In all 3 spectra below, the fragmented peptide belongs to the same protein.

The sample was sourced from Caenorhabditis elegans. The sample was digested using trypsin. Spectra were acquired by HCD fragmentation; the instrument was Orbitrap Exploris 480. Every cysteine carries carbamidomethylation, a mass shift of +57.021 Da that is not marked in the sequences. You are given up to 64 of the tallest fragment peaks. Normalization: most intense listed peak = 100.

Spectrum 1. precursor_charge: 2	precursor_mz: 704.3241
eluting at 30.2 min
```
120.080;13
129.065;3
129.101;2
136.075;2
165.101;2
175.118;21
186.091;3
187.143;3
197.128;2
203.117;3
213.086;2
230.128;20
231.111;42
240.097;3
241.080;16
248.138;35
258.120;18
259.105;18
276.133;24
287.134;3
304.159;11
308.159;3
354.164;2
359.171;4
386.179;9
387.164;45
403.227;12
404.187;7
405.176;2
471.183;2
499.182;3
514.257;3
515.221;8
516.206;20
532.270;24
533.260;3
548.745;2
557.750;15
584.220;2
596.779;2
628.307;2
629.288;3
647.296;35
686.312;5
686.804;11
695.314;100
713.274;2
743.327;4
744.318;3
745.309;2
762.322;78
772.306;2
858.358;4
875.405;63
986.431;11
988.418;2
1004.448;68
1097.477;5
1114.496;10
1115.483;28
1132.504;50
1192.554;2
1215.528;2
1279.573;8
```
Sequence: QFQELDDEVER
Assignment confidence: 99%
Peak identities:
prec-H2O++: 695.314
y6: 762.322
y8: 1004.448
y7: 875.405
y9: 1132.504
b3-NH3: 387.164
a2: 248.138
y5: 647.296
y9-NH3: 1115.483
b2: 276.133
y4: 532.270
y1: 175.118
b4-NH3: 516.206
b2-NH3: 259.105
b2-H2O: 258.120
y9-H2O++: 557.750
F immonium: 120.080
y3: 403.227
y2: 304.159
y8-H2O: 986.431
y9-H2O: 1114.496
b3-H2O: 386.179
y10: 1279.573
b4-H2O: 515.221
b3: 404.187
b6-H2O: 743.327
b7-H2O: 858.358
b6-NH3: 744.318
b5-NH3: 629.288
y4-H2O: 514.257
y2-NH3: 287.134
int. FQE: 405.176
b5-H2O: 628.307

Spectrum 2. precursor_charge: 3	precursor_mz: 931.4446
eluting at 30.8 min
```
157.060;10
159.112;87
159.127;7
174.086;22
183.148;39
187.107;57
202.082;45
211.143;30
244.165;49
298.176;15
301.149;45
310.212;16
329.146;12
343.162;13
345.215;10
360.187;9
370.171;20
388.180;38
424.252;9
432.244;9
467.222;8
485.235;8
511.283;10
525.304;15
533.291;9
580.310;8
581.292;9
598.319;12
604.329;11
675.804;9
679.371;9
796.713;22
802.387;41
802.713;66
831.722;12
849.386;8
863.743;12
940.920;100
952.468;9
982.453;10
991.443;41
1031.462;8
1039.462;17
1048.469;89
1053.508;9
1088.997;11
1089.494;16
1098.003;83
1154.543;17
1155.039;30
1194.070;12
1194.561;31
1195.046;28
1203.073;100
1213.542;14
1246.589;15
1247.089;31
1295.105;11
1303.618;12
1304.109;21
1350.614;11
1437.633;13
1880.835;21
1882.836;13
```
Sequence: SVNSPIVNTPSSTASHCTNSFATSTPK
Assignment confidence: 99%
Peak identities:
y18++: 940.920
y23++: 1203.073
y20++: 1048.469
a2: 159.112
y21++: 1098.003
b2: 187.107
y2: 244.165
b3: 301.149
int. NS: 202.082
y19++: 991.443
int. PI-CO: 183.148
b4: 388.180
y23-NH3++: 1194.561
y24++ 13C: 1247.089
y22++ 13C: 1155.039
int. PI: 211.143
int. NS-CO: 174.086
y18: 1880.835
y25++ 13C: 1304.109
b4-H2O: 370.171
y20-H2O++: 1039.462
y22++: 1154.543
y21-NH3++: 1089.494
int. PIV: 310.212
int. SPI: 298.176
y24++: 1246.589
int. PIVNT: 525.304
y11: 1213.542
y13: 1437.633
b6: 598.319
y23-H2O++: 1194.070
y25++: 1303.618
y12: 1350.614
y25-NH3++: 1295.105
y21-H2O++: 1088.997
y6: 604.329
y3: 345.215
y19-H2O++: 982.453
int. PIVN: 424.252
y9: 952.468
y4: 432.244
y5: 533.291
y10: 1053.508
y12++: 675.804
b6-NH3: 581.292
a4: 360.187
b7-H2O: 679.371
b5: 485.235
b6-H2O: 580.310
b5-H2O: 467.222

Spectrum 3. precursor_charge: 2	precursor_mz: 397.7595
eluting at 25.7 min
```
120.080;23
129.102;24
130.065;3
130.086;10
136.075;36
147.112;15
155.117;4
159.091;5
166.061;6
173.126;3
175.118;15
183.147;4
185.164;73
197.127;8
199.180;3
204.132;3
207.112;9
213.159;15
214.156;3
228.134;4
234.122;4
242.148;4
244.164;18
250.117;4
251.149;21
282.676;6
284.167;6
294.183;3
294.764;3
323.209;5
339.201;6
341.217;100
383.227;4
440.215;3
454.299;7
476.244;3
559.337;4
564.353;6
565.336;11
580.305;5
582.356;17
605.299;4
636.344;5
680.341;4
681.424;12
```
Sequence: LVQLPPK
Assignment confidence: 99%
Peak identities:
b3: 341.217
a2: 185.164
y1-H2O: 129.102
y2: 244.164
y5: 582.356
b2: 213.159
y1: 147.112
y6: 681.424
y5-NH3: 565.336
y1-NH3: 130.086
b4: 454.299
int. QLP: 339.201
b3-H2O: 323.209
int. QL: 242.148
int. VQ: 228.134

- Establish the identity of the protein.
  Transcription termination factor 2 (CELE_F54E12.2, G5EEW5).

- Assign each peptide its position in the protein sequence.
  SVNSPIVNTPSSTASHCTNSFATSTPK (54-80), QFQELDDEVER (338-348), LVQLPPK (752-758).

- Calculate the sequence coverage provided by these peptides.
  Together they cover 45 out of 1091 residues (4%).